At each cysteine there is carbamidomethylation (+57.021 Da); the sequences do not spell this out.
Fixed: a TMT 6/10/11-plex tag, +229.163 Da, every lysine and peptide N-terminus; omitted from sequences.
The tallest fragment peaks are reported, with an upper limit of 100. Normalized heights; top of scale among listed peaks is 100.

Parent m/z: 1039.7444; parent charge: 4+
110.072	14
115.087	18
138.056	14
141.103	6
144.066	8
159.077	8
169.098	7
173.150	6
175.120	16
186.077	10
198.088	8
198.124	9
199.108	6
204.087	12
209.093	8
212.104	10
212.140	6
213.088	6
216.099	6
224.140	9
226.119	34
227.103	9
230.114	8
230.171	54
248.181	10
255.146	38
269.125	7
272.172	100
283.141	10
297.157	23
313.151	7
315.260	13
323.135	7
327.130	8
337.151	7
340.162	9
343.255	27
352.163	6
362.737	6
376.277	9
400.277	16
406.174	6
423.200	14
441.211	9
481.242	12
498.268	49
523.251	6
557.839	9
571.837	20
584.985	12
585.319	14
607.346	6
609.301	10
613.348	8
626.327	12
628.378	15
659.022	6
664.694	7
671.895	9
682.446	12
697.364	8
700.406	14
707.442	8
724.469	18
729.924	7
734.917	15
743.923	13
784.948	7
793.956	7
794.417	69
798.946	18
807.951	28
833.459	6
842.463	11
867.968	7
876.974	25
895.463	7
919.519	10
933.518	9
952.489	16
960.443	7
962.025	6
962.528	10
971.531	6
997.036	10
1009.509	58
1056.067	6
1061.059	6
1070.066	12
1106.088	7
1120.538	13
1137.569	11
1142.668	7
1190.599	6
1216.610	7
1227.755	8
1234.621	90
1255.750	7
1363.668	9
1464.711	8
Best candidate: LGPARPPSHLSGSQS[+79.9663]SLGS[+79.9663]EAGTGATEPQGGTPAQPEPR - very weak; alternatively LGPARPPSHLSGSQS[+79.9663]S[+79.9663]LGSEAGTGATEPQGGTPAQPEPR - very weak; alternatively LGPARPPSHLSGS[+79.9663]QSSLGS[+79.9663]EAGTGATEPQGGTPAQPEPR - very weak; alternatively LGPARPPSHLSGSQS[+79.9663]SLGSEAGT[+79.9663]GATEPQGGTPAQPEPR - very weak
The peaks do not settle the modification site.
Measured neutral mass: 4154.948 Da
Peak identities (best match):
H immonium: 110.072
internal-PA-CO: 141.103
internal-GT: 159.077
internal-PA: 169.098
y1: 175.120
internal-SQ-H2O: 198.088
internal-PQ-CO: 198.124
internal-TP: 199.108
internal-EP-H2O: 209.093
internal-AGT-H2O: 212.104
internal-SQ: 216.099
internal-PQ: 226.119
internal-EP: 227.103
internal-AGT: 230.114
intact tag: 230.171
y2-NH3: 255.146
y2: 272.172
internal-PQG: 283.141
internal-PAQ: 297.157
internal-GGTP: 313.151
a1: 315.260
internal-PQGG: 340.162
b1: 343.255
b5(2+): 362.737
b2: 400.277
internal-PQGGT: 441.211
y4-NH3: 481.242
y4: 498.268
internal-PAQPE: 523.251
b9(2+): 571.837
y5-NH3: 609.301
y5: 626.327
b10(2+): 628.378
b11(2+): 671.895
y6: 697.364
b12(2+): 700.406
b5-NH3: 707.442
b5: 724.469
b13-H2O(2+): 734.917
b13(2+): 743.923
y7: 794.417
b14-H2O(2+): 798.946
b14(2+): 807.951
b15-H3PO4(2+): 842.463
y8: 895.463
y9: 952.489
y10: 1009.509
y11-NH3: 1120.538
y11: 1137.569
b9: 1142.668
y12-H2O: 1216.610
a10: 1227.755
y12: 1234.621
b10: 1255.750
y13: 1363.668
y14: 1464.711

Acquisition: Sample: Mus musculus. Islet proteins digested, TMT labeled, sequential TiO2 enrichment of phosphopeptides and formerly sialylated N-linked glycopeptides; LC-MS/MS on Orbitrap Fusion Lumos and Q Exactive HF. Experimental condition: strain: C57BL/6J; material: pancreatic islets.